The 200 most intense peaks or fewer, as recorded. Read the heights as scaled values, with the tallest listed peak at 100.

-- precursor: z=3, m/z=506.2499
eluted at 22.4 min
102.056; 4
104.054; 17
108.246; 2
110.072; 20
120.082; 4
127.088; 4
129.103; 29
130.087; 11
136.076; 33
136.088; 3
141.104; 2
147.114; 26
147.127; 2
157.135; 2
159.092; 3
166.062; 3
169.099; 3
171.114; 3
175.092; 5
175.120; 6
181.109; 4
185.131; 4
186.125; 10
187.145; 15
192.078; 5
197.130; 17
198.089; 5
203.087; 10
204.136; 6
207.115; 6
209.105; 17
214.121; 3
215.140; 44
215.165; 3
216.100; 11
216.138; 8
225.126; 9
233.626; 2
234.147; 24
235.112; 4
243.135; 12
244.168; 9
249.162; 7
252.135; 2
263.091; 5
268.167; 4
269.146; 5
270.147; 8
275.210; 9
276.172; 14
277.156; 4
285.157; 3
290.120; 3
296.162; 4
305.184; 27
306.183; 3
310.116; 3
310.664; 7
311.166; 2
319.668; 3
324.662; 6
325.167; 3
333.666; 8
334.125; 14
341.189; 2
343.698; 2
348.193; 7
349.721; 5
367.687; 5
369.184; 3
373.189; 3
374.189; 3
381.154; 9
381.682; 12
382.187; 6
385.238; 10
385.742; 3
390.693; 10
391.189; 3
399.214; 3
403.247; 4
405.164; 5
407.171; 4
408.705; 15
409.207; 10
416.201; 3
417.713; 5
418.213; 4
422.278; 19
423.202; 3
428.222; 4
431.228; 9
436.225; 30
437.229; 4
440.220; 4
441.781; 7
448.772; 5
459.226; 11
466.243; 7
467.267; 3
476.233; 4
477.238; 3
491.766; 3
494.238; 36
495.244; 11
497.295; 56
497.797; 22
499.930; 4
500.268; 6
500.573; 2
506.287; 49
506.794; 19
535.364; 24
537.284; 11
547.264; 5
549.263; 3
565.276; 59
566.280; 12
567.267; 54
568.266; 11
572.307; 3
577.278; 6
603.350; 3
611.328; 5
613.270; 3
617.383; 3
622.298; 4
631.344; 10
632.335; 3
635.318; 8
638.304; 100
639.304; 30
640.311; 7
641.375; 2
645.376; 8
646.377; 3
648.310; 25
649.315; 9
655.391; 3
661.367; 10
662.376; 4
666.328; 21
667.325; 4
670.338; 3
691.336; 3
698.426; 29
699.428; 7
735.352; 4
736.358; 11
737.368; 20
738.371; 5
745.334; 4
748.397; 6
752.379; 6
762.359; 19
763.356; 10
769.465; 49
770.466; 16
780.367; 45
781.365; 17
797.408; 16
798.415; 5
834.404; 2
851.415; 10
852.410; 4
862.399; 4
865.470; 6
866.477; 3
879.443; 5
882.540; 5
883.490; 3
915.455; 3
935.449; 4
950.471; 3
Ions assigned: imm M = 104.054, imm H = 110.072, y1-H2O = 129.103, y1-NH3 = 130.087, y1 = 147.114, int LA-CO = 157.135, int VA = 171.114, int AM-CO = 175.092, a2 = 181.109, int LA = 185.131, int NV-CO = 186.125, int TN-H2O = 198.089, int AM = 203.087, b2 = 209.105, int NV = 214.121, int TN = 216.100, y2-H2O = 216.138, y2 = 234.147, int MM = 263.091, int NVA = 285.157, int MAS = 290.120, y3 = 305.184, int HGD = 310.116, b7-H2O++ = 324.662, b7-H2O++ isotope = 325.167, b7++ = 333.666, int AMM = 334.125, b4 = 381.154, b8-H2O++ = 381.682, b8-H2O++ isotope = 382.187, b8++ = 390.693, int AMMA = 405.164, int NVAM = 416.201, y4-H2O = 418.213, int HGDL = 423.202, y4 = 436.225, y4 isotope = 437.229, b9++ = 440.220, a5 = 466.243, b5-H2O = 476.233, b5 = 494.238, b5 isotope = 495.244, parent-NH3+++ = 500.573, a6 = 537.284, b6-H2O = 547.264, y5-H2O = 549.263, b6 = 565.276, b6 isotope = 566.280, y5 = 567.267, y5 isotope = 568.266, y6 = 638.304, y6 isotope = 639.304, y6 2nd isotope = 640.311, b7-H2O = 648.310, b7-H2O isotope = 649.315, b7 = 666.328, b7 isotope = 667.325, y7 = 737.368, y7 isotope = 738.371, b8-H2O = 762.359, b8-H2O isotope = 763.356, b8 = 780.367, b8 isotope = 781.365, y8 = 851.415, b9 = 879.443, y9-NH3 = 935.449, b10 = 950.471
Putative IDs:
1. AHGDLATNVAMMASK | 0.99
PTMs: none; Bonds covered: 12 of 14; Precursor neutral mass: 1515.728 Da; Order not shown by the fragments: A1-H2, G3-D4

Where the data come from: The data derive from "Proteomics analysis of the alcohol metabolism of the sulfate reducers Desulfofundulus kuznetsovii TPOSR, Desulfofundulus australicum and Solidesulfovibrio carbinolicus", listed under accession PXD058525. Recorded for this sample: material: cells; genotype: wild type; treatment: electron donor: ethanol; dose: 20 mM; medium: sulfate basal medium with cobalt and vitamin B12; time: mid-exponential phase. The protease used was trypsin. MS2 spectra: HCD, acquired on Orbitrap Exploris 480.